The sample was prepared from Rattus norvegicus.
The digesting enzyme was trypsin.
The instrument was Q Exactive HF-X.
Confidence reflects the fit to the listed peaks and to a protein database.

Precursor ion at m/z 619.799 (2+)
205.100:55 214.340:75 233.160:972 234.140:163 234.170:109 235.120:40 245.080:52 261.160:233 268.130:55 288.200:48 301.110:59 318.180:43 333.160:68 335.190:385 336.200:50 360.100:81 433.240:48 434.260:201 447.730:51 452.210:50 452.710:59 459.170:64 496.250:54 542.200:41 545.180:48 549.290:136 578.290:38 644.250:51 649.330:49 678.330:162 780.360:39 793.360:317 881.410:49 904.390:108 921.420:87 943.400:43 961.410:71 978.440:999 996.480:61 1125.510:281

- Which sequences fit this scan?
  IFGQDEDVTSK
Confidence: very high

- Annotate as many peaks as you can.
  m/z 978.440: y9
m/z 335.190: y3
m/z 793.360: y7
m/z 1125.510: y10
m/z 261.160: b2
m/z 434.260: y4
m/z 678.330: y6
m/z 549.290: y5
m/z 904.390: b8
m/z 921.420: y8
m/z 961.410: y9-NH3
m/z 459.170: int(DEDV)
m/z 452.210: y8-H2O++
m/z 318.180: b3

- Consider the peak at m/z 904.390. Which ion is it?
  The peak at m/z 904.390 belongs to b8, i.e. the first 8 residues (IFGQDEDV), charge 1+.

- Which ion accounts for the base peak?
  m/z 978.440: y9, the last 9 residues (GQDEDVTSK), charge 1+.